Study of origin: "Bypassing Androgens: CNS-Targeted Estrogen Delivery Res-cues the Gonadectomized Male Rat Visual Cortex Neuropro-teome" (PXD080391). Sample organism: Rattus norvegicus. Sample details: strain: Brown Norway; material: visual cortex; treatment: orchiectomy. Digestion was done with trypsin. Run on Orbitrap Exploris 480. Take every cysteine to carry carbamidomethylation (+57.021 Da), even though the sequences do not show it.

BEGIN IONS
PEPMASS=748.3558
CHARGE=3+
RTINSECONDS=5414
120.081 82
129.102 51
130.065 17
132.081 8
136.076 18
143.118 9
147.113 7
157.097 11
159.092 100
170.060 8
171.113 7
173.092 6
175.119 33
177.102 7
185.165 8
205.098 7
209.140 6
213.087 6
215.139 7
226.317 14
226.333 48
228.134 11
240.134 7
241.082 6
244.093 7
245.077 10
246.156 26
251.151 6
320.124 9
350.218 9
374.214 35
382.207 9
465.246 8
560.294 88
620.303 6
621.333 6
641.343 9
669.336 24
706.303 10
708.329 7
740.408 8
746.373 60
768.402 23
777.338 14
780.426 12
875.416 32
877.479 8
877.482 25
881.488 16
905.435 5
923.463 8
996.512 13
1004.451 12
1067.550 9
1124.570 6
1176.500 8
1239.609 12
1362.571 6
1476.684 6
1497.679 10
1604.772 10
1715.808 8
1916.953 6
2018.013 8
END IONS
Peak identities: 120.081 immonium F; 159.092 immonium W; 175.119 y1; 177.102 a2; 205.098 b2; 244.093 int. DAG; 245.077 int. DE; 246.156 y2; 251.151 int. LH; 320.124 b3; 350.218 int. VLH; 374.214 y3; 465.246 int. DVLH; 560.294 y4; 620.303 b12++; 641.343 a6; 669.336 b6; 740.408 a7; 746.373 y5; 768.402 b7; 875.416 y6; 881.488 b8; 996.512 b9; 1004.451 y7; 1067.550 b10; 1124.570 b11; 1176.500 y9; 1239.609 b12; 1362.571 y11; 1497.679 b14
Top hit: FGDVLHVIDAGDEEWWQAR
Assignment confidence: 99%
Calculated monoisotopic mass: 2242.0443 Da | Precursor mass error: +0.6 ppm | Matched intensity: 63% | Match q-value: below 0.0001 | Neutral mass: 2242.046 Da | Residues whose order the peaks leave open: F1-G2, V4-H6